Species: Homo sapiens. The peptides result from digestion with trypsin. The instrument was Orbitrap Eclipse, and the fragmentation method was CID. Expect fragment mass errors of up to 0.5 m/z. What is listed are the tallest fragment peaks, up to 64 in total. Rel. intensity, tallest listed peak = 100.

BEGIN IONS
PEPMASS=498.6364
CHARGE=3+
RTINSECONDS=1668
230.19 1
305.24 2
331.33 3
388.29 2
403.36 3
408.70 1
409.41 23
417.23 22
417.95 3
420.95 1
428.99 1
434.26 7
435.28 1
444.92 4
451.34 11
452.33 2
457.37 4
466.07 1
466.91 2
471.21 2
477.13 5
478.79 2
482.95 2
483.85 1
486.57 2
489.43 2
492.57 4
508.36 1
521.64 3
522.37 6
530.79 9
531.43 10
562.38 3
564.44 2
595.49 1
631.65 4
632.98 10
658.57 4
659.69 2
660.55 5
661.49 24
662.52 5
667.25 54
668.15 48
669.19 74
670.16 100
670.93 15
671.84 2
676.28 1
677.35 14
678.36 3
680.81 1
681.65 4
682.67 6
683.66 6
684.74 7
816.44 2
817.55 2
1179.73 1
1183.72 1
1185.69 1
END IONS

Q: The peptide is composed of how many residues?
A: The peptide is 7 residues long.

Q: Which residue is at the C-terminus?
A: Lysine, K.

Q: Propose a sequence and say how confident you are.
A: (tmtpro)-EQDRPLK(tmtpro), near certain, 99%

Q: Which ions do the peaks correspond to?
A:
331.33 → y3^2+
409.41 → y4^2+
417.23 → b4^2+
451.34 → y1
452.33 → y1 iso1
466.91 → y5^2+
530.79 → y6^2+
562.38 → b2
661.49 → y3
662.52 → y3 iso1
677.35 → b3
678.36 → b3 iso1
816.44 → b4-NH3

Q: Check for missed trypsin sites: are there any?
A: Missed cleavages: none.

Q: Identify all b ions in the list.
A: b2, b3 and b4.